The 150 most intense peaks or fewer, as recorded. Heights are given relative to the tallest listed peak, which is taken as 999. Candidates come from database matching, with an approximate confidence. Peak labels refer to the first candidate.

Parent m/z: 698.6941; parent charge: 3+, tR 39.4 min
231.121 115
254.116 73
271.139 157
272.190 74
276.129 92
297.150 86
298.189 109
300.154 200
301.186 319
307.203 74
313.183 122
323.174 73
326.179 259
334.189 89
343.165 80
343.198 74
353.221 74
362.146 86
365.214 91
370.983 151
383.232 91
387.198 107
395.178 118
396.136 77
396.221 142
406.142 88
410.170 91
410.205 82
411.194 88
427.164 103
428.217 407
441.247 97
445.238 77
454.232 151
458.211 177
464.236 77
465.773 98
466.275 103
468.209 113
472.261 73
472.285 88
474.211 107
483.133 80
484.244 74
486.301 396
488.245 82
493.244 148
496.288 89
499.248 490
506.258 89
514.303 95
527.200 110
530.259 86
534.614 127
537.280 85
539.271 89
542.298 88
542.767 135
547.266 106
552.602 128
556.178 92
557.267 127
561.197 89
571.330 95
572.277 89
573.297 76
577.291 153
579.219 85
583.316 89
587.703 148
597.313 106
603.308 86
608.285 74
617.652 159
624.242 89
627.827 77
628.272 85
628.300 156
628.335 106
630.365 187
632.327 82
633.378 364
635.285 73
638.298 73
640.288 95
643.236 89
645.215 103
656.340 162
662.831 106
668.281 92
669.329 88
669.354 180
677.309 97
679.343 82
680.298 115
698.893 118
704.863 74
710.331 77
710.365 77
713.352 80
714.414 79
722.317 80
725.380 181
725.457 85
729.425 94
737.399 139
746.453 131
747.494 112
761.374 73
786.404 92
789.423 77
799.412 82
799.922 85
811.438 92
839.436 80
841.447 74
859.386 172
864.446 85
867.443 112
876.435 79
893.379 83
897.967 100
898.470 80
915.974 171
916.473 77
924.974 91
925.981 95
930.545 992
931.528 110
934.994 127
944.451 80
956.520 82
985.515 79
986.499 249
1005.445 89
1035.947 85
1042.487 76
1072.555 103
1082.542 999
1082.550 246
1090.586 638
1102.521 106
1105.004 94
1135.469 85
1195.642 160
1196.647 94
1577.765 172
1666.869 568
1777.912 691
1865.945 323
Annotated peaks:
m/z 930.545: y9
m/z 1777.912: y17-NH3
m/z 1090.586: y10
m/z 1666.869: y16
m/z 499.248: b5
m/z 428.217: b4
m/z 486.301: y5
m/z 633.378: y6
m/z 1865.945: y18
m/z 301.186: y3
m/z 986.499: b10-H2O
m/z 300.154: b3
m/z 669.354: b7
m/z 271.139: int. AQA
m/z 746.453: y7
m/z 313.183: int. LAQ
m/z 662.831: y12²⁺
m/z 466.275: y9²⁺ isotope
m/z 1072.555: y10-H2O
m/z 897.967: y17²⁺
m/z 465.773: y9²⁺
m/z 729.425: y7-NH3
m/z 365.214: y7-NH3²⁺
m/z 924.974: y18-NH3²⁺
m/z 411.194: b4-NH3
m/z 537.280: y10-NH3²⁺
m/z 410.205: b4-H2O
m/z 713.352: y13²⁺
m/z 898.470: y17²⁺ isotope
m/z 789.423: y15-H2O²⁺
m/z 343.198: int. AGLT
m/z 841.447: b9
Candidate peptides:
  DLAQAGLTAYC(cam)PSLFGKPGK, very high, 99%
Mass error: -0.5 ppm
Bond coverage: 13 of 19
Protein match: Esterase lipase family protein (CCNA_00037, A0A0H3C2K6)
Neutral mass: 2093.060 Da
Stretches of unproven order: D1-L2, G6-L7, P12-S13, G16-K17, P18-K20

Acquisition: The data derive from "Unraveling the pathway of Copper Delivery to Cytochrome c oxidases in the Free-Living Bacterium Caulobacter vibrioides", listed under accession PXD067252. Sample origin: Caulobacter vibrioides NA1000. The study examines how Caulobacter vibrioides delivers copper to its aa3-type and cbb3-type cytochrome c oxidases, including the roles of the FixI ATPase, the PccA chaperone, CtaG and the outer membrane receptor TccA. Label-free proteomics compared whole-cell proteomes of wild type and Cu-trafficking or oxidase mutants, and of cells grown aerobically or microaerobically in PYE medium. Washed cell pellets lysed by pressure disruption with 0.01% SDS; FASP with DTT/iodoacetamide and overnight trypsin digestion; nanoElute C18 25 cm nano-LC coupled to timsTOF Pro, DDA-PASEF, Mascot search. The sample: strain: NA1000; material: whole cells. enzyme=trypsin. Run on timsTOF Pro.